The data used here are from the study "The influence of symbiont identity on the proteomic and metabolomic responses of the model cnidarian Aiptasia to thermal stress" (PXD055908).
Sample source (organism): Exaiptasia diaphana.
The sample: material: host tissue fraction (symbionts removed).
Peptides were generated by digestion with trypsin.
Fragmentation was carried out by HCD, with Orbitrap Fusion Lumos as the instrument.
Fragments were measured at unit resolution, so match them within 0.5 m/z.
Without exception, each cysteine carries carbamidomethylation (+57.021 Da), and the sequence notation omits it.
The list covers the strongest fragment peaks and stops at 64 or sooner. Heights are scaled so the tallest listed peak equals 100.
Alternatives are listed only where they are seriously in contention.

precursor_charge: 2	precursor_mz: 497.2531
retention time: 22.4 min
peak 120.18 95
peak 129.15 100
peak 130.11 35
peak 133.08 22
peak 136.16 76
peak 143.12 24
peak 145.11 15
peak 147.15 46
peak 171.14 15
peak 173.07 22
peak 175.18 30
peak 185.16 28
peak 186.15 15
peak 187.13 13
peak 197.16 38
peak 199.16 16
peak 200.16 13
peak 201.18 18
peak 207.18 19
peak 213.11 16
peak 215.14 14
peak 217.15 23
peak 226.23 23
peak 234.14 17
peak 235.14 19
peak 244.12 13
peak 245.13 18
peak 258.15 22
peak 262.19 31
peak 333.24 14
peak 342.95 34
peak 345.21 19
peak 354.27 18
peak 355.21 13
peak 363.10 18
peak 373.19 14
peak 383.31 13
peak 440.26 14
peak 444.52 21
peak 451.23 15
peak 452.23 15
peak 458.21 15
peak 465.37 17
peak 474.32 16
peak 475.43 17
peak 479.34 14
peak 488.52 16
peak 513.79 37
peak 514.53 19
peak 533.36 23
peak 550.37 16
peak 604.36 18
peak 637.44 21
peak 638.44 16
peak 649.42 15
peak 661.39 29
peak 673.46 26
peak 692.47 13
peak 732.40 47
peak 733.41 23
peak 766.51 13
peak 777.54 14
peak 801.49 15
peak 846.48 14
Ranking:
1) FNAGAGLTDK - confident
Modifications: none
Bonds covered: 7 of 9
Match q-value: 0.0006
Protein's organism: Exaiptasia diaphana
Measured neutral mass: 992.492 Da
Residues whose order the peaks leave open: G6-L7, T8-D9
Annotated peaks: 147.15 is y1; 363.10 is y3; 533.36 is y5; 604.36 is y6; 661.39 is y7; 732.40 is y8; 846.48 is y9; 333.24 is b3; 129.15 is y1-H2O; 345.21 is y3-H2O; 373.19 is b4-NH3; 234.14 is a2; 244.12 is b2-H2O or y2-H2O; 245.13 is b2-NH3 or y2-NH3; 262.19 is y2 or b2; 488.52 is precursor-H2O(2+); 733.41 is y8+i